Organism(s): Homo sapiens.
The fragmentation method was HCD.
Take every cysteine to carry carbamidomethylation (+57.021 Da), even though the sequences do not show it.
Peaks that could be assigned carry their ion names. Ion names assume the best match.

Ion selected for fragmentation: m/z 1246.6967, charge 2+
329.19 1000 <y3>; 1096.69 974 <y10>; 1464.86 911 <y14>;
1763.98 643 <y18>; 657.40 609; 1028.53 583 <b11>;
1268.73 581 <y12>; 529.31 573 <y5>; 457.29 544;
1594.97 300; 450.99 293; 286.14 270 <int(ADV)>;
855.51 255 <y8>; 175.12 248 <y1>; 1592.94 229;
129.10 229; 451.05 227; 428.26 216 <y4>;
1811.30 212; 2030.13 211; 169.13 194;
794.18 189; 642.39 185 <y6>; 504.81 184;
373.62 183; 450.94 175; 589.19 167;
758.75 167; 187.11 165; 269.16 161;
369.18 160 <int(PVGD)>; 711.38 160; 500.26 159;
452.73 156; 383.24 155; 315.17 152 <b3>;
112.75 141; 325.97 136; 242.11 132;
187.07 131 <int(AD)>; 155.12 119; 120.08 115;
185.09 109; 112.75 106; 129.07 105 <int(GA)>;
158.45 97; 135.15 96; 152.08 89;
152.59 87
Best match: KADVLTTGAGNPVGDKLNVITVGPR, 0.90
Mods: none | Calculated monoisotopic mass: 2491.3758 Da | Precursor error: +1.2 ppm | Share of listed intensity explained: 53% | Bond coverage: 11 of 24 | Neutral mass: 2491.379 Da | Stretches of unproven order: K1-D3, V4-T7, G8-N11, P12-V13, G14-D15, K16-L17, N18-V19, G23-P24